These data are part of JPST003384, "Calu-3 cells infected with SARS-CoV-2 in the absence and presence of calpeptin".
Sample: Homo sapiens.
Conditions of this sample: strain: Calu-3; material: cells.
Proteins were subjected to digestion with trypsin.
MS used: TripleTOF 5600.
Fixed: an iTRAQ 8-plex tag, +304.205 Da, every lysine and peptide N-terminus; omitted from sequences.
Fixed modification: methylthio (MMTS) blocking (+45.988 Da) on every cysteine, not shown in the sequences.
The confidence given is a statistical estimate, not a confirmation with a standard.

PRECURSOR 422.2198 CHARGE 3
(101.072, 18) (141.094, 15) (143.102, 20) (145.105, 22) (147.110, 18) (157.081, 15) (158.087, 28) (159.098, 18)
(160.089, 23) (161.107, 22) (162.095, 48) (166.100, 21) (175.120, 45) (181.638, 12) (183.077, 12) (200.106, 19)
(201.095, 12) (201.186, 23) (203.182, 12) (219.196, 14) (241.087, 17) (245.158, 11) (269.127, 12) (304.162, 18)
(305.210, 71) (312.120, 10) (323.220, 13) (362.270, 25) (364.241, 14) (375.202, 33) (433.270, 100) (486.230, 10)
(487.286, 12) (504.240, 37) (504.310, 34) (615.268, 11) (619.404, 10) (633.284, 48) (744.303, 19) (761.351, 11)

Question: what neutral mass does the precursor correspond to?
1263.638 Da, found by subtracting 1.00728 from the m/z and multiplying the difference by 3.

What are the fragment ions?
y1 (175.120); y2 (304.162); y3 (375.202); y4 (504.240); y5 (633.284); y6 (761.351); b1 (433.270); b2 (504.310); y4-18 (486.230); y5-18 (615.268); y6-17 (744.303); b2-17 (487.286); imm. Q (101.072)

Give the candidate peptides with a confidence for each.
1. QAQEEAER (confidence 0.99)

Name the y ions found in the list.
y1, y2, y3, y4, y5 and y6.

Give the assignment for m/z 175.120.
mz=175.120; ion=y1; description=the last residue (R), charge 1+